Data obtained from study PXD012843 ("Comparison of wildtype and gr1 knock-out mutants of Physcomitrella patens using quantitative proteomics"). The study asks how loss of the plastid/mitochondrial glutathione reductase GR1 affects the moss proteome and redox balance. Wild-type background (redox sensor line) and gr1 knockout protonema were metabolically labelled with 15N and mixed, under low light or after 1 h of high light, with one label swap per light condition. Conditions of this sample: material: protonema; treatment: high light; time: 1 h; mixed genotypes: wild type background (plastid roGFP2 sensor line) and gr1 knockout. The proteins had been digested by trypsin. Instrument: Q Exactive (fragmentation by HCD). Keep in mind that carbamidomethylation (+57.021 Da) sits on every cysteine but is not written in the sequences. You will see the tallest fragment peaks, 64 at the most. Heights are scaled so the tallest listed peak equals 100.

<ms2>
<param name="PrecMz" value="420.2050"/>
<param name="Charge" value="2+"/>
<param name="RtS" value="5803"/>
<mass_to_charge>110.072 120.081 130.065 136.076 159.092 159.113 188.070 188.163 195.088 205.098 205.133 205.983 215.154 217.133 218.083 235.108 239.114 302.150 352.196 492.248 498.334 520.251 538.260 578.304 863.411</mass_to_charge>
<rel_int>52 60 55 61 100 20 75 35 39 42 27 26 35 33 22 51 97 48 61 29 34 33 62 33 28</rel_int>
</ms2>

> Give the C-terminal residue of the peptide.
Tryptophan, written W.

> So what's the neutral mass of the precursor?
838.395 Da, found by subtracting 1.00728 from the m/z and multiplying the difference by 2.

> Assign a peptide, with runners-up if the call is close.
THLADPW
Reliability: secure

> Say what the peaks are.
{"110.072": "immonium H", "159.092": "immonium W", "205.098": "y1", "239.114": "b2", "302.150": "y2", "352.196": "b3", "520.251": "b5-18", "538.260": "b5"}

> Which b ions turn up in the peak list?
b2, b3 and b5.

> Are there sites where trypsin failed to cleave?
Zero missed sites.